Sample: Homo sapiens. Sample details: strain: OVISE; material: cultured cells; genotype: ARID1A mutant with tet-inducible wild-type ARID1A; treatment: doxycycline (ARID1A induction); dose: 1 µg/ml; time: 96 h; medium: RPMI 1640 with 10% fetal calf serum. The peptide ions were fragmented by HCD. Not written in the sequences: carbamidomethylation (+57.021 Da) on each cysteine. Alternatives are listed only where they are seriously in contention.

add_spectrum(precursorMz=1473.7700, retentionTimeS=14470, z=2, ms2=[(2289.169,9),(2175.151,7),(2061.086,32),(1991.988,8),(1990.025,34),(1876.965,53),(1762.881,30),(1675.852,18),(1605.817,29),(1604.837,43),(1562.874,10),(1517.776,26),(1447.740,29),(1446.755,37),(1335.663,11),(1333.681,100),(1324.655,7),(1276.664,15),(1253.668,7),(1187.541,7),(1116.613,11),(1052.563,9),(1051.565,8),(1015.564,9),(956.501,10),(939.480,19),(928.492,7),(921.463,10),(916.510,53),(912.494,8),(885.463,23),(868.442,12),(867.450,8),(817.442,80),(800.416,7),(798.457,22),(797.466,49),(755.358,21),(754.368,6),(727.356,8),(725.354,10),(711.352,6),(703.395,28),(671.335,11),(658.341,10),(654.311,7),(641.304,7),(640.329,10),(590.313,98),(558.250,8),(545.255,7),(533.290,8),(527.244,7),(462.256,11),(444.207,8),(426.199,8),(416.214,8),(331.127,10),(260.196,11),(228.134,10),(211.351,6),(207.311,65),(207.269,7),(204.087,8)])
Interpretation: TISENLNLALNSASAIGCTVVNIGASDLK selected as M+1
Confidence in the match: very likely, 90%
Molecular formula: C124H213N35O45S
Bonds covered: 21 of 28
Protein match: Plastin-1 (PLS1, Q14651)
Position in protein: 191-219
Order not fixed by the main ion series: T1-N5, N7-L8, S26-D27, L28-K29
Explained peaks: 1333.68 (y13+), 590.31 (y6+), 817.44 (y8+), 1876.97 (y19+), 916.51 (y9+), 1604.84 (y16+), 1446.76 (y14+), 1990.03 (y20+), 2061.09 (y21+), 1762.88 (y18+), 703.40 (y7+), 1517.78 (y15+), 885.46 (b8+), 755.36 (b7-NH3+), 939.48 (b9-NH3+), 1675.85 (y17+), 1276.66 (y12+), 868.44 (b8-NH3+), 1116.61 (y11+), 260.20 (y2+), 462.26 (y4+), 228.13 (int. NL), 640.33 (b6-H2O+), 956.50 (b9+), 658.34 (b6+), 331.13 (int. SEN), 1015.56 (y10+), 1052.56 (b10-NH3+), 533.29 (y5+), 867.45 (b8-H2O+), 1051.57 (b10-H2O+), 444.21 (int. ISEN), 641.30 (b6-NH3+), 800.42 (y8-NH3+), 527.24 (b5-H2O+), 545.26 (b5+), 1324.66 (b13-NH3+), 754.37 (b7-H2O+)